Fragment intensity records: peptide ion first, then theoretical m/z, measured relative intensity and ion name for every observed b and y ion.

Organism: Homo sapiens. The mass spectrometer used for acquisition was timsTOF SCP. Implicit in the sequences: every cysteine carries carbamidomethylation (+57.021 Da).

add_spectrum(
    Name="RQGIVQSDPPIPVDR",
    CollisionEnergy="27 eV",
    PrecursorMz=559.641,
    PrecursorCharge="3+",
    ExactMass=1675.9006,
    peak_list=[
    (243.637,999,"y4++"),
    (285.167,437,"b2"),
    (385.219,262,"b7++"),
    (397.232,874,"y7++"),
    (442.733,887,"b8++"),
    (455.272,587,"b4"),
    (486.267,612,"y4"),
    (554.341,506,"b5"),
    (596.328,331,"b11++"),
    (682.399,443,"b6"),
    (696.404,787,"y6"),
    (769.432,443,"b7"),
    (793.457,437,"y7"),
    (884.458,524,"b8"),
    (908.484,125,"y8")
]
)

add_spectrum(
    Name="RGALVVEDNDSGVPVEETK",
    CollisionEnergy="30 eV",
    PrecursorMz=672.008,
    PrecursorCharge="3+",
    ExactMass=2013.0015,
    peak_list=[
    (248.160,203,"y2"),
    (285.167,158,"b3"),
    (298.698,169,"b6++"),
    (351.687,552,"y6++"),
    (363.219,246,"b7++"),
    (377.203,170,"y3"),
    (398.251,224,"b4"),
    (473.248,249,"y9++"),
    (477.754,167,"b9++"),
    (497.319,227,"b5"),
    (506.246,121,"y4"),
    (535.267,191,"b10++"),
    (578.783,192,"b11++"),
    (596.388,735,"b6"),
    (605.314,158,"y5"),
    (607.294,308,"b12++"),
    (656.828,225,"b13++"),
    (702.367,999,"y6"),
    (705.355,180,"b14++"),
    (725.430,328,"b7"),
    (754.889,123,"b15++"),
    (801.435,90,"y7"),
    (840.457,163,"b8"),
    (858.457,163,"y8"),
    (929.457,192,"y18++"),
    (945.489,147,"y9"),
    (954.500,108,"b9"),
    (1060.516,117,"y10"),
    (1069.527,81,"b10"),
    (1156.559,132,"b11"),
    (1174.559,44,"y11"),
    (1213.581,62,"b12"),
    (1289.586,93,"y12"),
    (1312.649,115,"b13")
]
)

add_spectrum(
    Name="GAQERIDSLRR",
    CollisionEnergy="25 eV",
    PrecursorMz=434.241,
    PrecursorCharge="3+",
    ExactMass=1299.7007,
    peak_list=[
    (266.172,999,"y4++"),
    (323.685,672,"y5++"),
    (380.227,749,"y6++"),
    (386.167,389,"b4"),
    (522.799,605,"y8++"),
    (542.268,333,"b5"),
    (563.802,943,"b10++"),
    (586.828,594,"y9++"),
    (655.352,372,"b6"),
    (770.379,400,"b7"),
    (857.411,289,"b8")
]
)

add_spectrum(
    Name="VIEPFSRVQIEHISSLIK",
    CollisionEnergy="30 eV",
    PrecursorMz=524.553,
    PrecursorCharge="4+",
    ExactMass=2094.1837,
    peak_list=[
    (260.197,902,"y2"),
    (342.202,67,"b3"),
    (463.769,865,"y8++"),
    (520.311,738,"y9++"),
    (547.345,679,"y5"),
    (584.340,783,"y10++"),
    (585.338,649,"b10++"),
    (660.429,485,"y6"),
    (673.356,663,"b6"),
    (755.441,544,"y13++"),
    (797.488,716,"y7"),
    (828.975,850,"y14++"),
    (829.457,201,"b7"),
    (877.502,999,"y15++"),
    (926.531,164,"y8"),
    (942.023,239,"y16++")
]
)